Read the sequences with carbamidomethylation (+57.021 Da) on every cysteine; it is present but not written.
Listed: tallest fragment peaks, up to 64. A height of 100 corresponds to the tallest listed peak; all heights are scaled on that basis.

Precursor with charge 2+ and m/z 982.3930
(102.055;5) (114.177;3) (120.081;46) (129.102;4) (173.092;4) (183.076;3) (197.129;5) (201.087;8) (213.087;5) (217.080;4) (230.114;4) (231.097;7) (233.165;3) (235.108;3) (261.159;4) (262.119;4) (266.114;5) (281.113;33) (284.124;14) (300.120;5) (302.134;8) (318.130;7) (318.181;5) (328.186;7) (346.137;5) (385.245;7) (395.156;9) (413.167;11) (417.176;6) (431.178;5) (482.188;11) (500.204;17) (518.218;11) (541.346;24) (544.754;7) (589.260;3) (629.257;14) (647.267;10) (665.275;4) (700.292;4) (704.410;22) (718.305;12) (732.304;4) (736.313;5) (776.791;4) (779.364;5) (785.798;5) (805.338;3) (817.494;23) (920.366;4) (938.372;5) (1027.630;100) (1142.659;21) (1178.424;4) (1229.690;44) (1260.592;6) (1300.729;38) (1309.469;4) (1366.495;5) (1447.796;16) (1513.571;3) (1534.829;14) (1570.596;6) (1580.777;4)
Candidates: {"KEESEESEDDMGFGLFD": 0.90}
Formula: C82H118N18O36S | Matched intensity: 17% | Backbone bonds with an ion: 7 of 16 | Protein's organism: Mus musculus | Observed mass: 1962.771 Da | Order taken from the database: K1-E6, S7-D10, F16-D17
Peak assignments:
(102.055;5)[Imm-E] (114.177;3)[?] (120.081;46)[Imm-F] (129.102;4)[?] (173.092;4)[?] (183.076;3)[?] (197.129;5)[?] (201.087;8)[?] (213.087;5)[?] (217.080;4)[?] (230.114;4)[?] (231.097;7)[?] (233.165;3)[?] (235.108;3)[?] (261.159;4)[?] (262.119;4)[?] (266.114;5)[?] (281.113;33)[y2] (284.124;14)[?] (300.120;5)[?] (302.134;8)[?] (318.130;7)[?] (318.181;5)[?] (328.186;7)[?] (346.137;5)[?] (385.245;7)[?] (395.156;9)[?] (413.167;11)[?] (417.176;6)[?] (431.178;5)[?] (482.188;11)[?] (500.204;17)[?] (518.218;11)[?] (541.346;24)[?] (544.754;7)[?] (589.260;3)[?] (629.257;14)[?] (647.267;10)[?] (665.275;4)[?] (700.292;4)[?] (704.410;22)[?] (718.305;12)[?] (732.304;4)[b6] (736.313;5)[?] (776.791;4)[b14-H2O^2] (779.364;5)[?] (785.798;5)[b14^2] (805.338;3)[?] (817.494;23)[?] (920.366;4)[?] (938.372;5)[?] (1027.630;100)[?] (1142.659;21)[?] (1178.424;4)[b10] (1229.690;44)[?] (1260.592;6)[?] (1300.729;38)[?] (1309.469;4)[b11] (1366.495;5)[b12] (1447.796;16)[?] (1513.571;3)[b13] (1534.829;14)[?] (1570.596;6)[b14] (1580.777;4)[?]

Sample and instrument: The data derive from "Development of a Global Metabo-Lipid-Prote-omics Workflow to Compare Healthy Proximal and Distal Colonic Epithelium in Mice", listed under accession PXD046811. The biological material was derived from Mus musculus. Sample details: genotype: wild type; health: healthy. Peptides were produced with trypsin as the protease. Peptides were fragmented with HCD and the spectra were recorded on Q Exactive HF-X.